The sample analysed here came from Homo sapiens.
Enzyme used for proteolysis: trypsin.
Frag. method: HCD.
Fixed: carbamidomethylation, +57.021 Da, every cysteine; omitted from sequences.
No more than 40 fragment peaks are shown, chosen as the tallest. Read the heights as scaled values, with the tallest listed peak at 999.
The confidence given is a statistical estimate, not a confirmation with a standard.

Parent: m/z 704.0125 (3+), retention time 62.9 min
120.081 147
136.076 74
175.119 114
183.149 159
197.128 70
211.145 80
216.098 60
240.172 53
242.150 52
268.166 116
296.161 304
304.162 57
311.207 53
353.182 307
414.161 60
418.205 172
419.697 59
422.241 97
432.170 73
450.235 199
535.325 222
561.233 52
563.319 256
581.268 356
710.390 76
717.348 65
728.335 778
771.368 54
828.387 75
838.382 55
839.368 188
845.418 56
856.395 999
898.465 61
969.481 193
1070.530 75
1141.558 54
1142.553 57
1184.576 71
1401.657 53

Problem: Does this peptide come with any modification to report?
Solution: Yes, this peptide has cyclisation to pyroglutamate on the N-terminus.

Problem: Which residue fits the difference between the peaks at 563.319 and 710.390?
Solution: They sit 147.071 apart, and that matches phenylalanine (F) (residue mass 147.068).

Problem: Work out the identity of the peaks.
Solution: 175.12 y(1), 304.16 y(2), 418.21 y(3), 581.27 y(4), 728.34 y(5), 856.40 y(6), 969.48 y(7), 1070.53 y(8), 1184.58 y(9), 296.16 b(3), 353.18 b(4), 450.24 b(5), 563.32 b(6), 710.39 b(7), 1141.56 b(11), 838.38 y(6)-H2O, 839.37 y(6)-NH3, 419.70 y(6)-H2O++, 197.13 a(2), 268.17 a(3), 422.24 a(5), 535.33 a(6), 183.15 int. PL-CO, 211.15 int. PL, 216.10 int. NT, 242.15 int. LQ, 432.17 int. SENT, 120.08 immonium F, 136.08 immonium Y, 1142.55 b(11) iso1

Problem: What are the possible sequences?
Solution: (-17.03)-QLAGPLFSENTLQFYNER, probability 0.99

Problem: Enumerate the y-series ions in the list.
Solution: y1, y2, y3, y4, y5, y6, y7, y8 and y9.

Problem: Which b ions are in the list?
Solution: b3, b4, b5, b6, b7 and b11.

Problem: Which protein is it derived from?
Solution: Mediator of RNA polymerase II transcription subunit 24 (MED24, O75448), residues 645 to 662.

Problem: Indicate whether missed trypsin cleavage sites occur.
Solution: Missed cleavages: none.